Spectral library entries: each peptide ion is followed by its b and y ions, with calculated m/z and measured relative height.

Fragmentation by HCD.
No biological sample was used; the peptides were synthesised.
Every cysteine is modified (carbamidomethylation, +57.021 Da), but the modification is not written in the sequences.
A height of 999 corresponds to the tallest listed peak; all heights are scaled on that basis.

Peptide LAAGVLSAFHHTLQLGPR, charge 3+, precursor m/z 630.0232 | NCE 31
852.471:999 [y16^2+];
738.907:799 [y13^2+];
185.128:719 [b2];
816.952:500 [y15^2+];
682.365:460 [y12^2+];
921.526:460 [y8];
887.989:370 [y17^2+];
784.468:280 [y7];
1058.585:210 [y9];
788.441:200 [y14^2+];
529.796:190 [y9^2+];
638.849:140 [y11^2+];
313.187:120 [b4];
412.255:100 [b5];
603.331:100 [y10^2+];
256.166:90 [b3];
329.193:90 [y3];
570.336:90 [y5];
442.277:80 [y4];
1205.654:80 [y10];
461.267:70 [y8^2+];
1363.723:70 [y12];
175.119:50 [y1];
1276.691:40 [y11];
272.172:30 [y2];
808.949:20 [b16^2+];
1476.807:20 [y13]

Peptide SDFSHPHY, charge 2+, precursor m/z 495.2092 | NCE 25
394.180:999 [y6^2+];
416.193:919 [y3];
787.352:699 [y6];
640.284:659 [y5];
203.066:450 [b2];
451.693:350 [y7^2+];
404.672:260 [b7^2+];
574.226:240 [b5];
808.337:210 [b7];
319.140:190 [y2];
182.081:180 [y1];
553.252:170 [y4];
350.135:140 [b3];
902.379:100 [y7];
320.646:80 [y5^2+];
437.167:60 [b4];
277.130:50 [y4^2+];
671.278:20 [b6]

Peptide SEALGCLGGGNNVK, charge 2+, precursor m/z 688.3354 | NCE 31
288.119:999 [b3];
975.468:959 [y10];
645.331:749 [y7];
217.082:619 [b2];
758.416:360 [y8];
918.446:260 [y9];
1088.552:190 [y11];
588.310:180 [y6];
1159.589:110 [y12];
147.113:80 [y1];
401.203:80 [b4];
531.289:60 [y5];
544.779:50 [y11^2+];
360.224:40 [y3];
458.225:40 [b5];
618.255:40 [b6];
246.181:30 [y2];
459.727:30 [y9^2+];
474.267:30 [y4];
580.298:30 [y12^2+];
488.237:10 [y10^2+]

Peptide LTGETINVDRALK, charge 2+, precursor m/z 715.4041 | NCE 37
815.473:999 [y7];
1215.669:599 [y11];
1029.605:589 [y9];
928.557:509 [y8];
487.335:430 [y4];
215.139:370 [b2];
602.362:270 [y5];
701.430:260 [y6];
147.113:230 [y1];
658.862:120 [y12^2+];
1316.717:120 [y12];
260.197:90 [y2];
608.338:90 [y11^2+];
1158.648:90 [y10];
401.203:70 [b4];
502.251:70 [b5];
1170.611:70 [b11];
272.160:60 [b3];
331.234:60 [y3];
515.306:60 [y9^2+];
1099.574:50 [b10];
464.782:40 [y8^2+];
408.240:30 [y7^2+];
579.828:30 [y10^2+];
1283.695:30 [b12];
642.351:20 [b12^2+];
585.809:10 [b11^2+]

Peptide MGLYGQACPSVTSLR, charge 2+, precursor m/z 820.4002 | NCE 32
1175.584:999 [y11];
759.436:919 [y7];
990.504:819 [y9];
919.467:669 [y8];
302.153:450 [b3];
1118.562:300 [y10];
1338.647:280 [y12];
189.069:260 [b2];
476.283:150 [y4];
175.119:120 [y1];
375.235:70 [y3];
662.383:60 [y6];
288.203:30 [y2];
380.222:30 [y7^2+];
669.827:30 [y12^2+]

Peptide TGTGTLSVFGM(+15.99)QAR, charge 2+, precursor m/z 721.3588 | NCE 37
725.340:999 [y6];
911.440:945 [y8];
159.076:675 [b2];
578.271:567 [y5];
175.119:405 [y1];
1024.524:405 [y9];
824.408:378 [y7];
260.124:351 [b3];
374.215:243 [y3];
246.156:162 [y2];
317.146:162 [b4];
1182.594:108 [y11];
418.193:81 [b5];
521.250:81 [y4];
1125.572:81 [y10]

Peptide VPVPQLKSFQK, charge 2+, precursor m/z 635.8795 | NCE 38
197.128:999 [b2];
975.562:659 [y8];
488.285:619 [y8^2+];
509.272:210 [y4];
147.113:190 [y1];
750.451:180 [y6];
637.367:160 [y5];
296.197:110 [b3];
422.240:70 [y3];
878.509:70 [y7];
1074.631:70 [y9];
275.171:40 [y2];
393.250:20 [b4];
439.758:20 [y7^2+];
537.819:20 [y9^2+];
586.345:20 [y10^2+];
1171.683:20 [y10]

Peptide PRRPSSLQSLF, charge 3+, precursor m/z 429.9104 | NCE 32
505.281:999 [b9^2+];
461.764:898 [b8^2+];
166.086:787 [y1];
397.735:323 [b7^2+];
561.823:161 [b10^2+];
341.193:121 [b6^2+];
410.262:40 [b3];
254.161:30 [b2];
279.170:30 [y2];
794.463:30 [b7];
1009.554:30 [b9]

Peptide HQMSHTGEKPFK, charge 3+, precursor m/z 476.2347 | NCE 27
311.132:999 [b5^2+];
705.393:742 [y6];
640.796:699 [b11^2+];
361.656:628 [b6^2+];
645.319:628 [y11^2+];
403.724:585 [y7^2+];
806.441:571 [y7];
391.234:442 [y3];
147.113:385 [y1];
581.290:371 [y10^2+];
518.735:342 [b9^2+];
266.125:328 [b2];
621.256:285 [b5];
484.197:185 [b4];
519.329:185 [y4];
454.688:157 [b8^2+];
567.261:100 [b10^2+];
294.181:71 [y2];
515.769:71 [y9^2+];
390.166:57 [b7^2+];
648.372:57 [y5]

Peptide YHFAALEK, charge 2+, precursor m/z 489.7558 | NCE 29
678.382:999 [y6];
408.224:979 [y7^2+];
301.130:879 [b2];
147.113:200 [y1];
531.314:200 [y5];
448.198:160 [b3];
590.272:120 [b5];
703.356:110 [b6];
276.155:100 [y2];
460.277:70 [y4];
815.441:70 [y7];
389.239:60 [y3];
832.399:60 [b7];
519.235:50 [b4]

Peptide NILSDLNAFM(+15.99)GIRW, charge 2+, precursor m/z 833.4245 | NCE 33
228.134:999 [b2];
361.198:250 [y2];
1010.488:250 [y8];
1325.631:230 [y11];
825.408:180 [y6];
531.304:170 [y4];
896.445:170 [y7];
341.218:130 [b3];
1238.599:130 [y10];
678.339:110 [y5];
1123.572:110 [y9];
543.277:70 [b5];
1438.715:70 [y12];
205.097:40 [y1];
428.250:30 [b4];
474.282:30 [y3];
656.361:20 [b6];
841.441:20 [b8]